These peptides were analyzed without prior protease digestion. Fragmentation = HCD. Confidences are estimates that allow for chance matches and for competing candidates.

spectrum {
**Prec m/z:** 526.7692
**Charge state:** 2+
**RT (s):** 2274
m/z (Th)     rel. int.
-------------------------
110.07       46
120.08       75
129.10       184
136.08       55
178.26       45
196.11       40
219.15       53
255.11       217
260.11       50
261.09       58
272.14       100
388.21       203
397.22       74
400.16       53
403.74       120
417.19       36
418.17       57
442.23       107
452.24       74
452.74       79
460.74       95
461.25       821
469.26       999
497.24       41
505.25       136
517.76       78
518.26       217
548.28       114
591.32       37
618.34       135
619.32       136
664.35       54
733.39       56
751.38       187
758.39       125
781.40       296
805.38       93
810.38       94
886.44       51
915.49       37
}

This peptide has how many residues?
8 residues.

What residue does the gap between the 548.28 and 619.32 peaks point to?
The spacing of 71.04 matches alanine (A), whose residue mass is 71.04.

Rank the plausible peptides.
DRYLARQM
Posterior probability: 99%

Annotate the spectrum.
136.08 (imm Y) | 255.11 (b2-NH3) | 260.11 (y2-H2O) | 261.09 (y2-NH3) | 272.14 (b2) | 388.21 (b6 2+) | 417.19 (b3-H2O) | 418.17 (b3-NH3) | 452.24 (b7 2+) | 452.74 (b7 2+ isotope) | 460.74 (y7-NH3 2+) | 469.26 (y7 2+) | 505.25 (y4) | 517.76 (precursor-H2O 2+) | 518.26 (precursor-NH3 2+) | 548.28 (b4) | 591.32 (a5) | 618.34 (y5) | 619.32 (b5) | 758.39 (b6-NH3) | 781.40 (y6) | 886.44 (b7-NH3)

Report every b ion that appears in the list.
b2, b4, b5, b6 and b7.

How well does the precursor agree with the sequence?
From the calculated m/z, 526.7689, an error of +0.5 ppm follows.

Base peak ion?
The ion y7 2+ accounts for m/z 469.26: the last 7 residues (RYLARQM), charge 2+.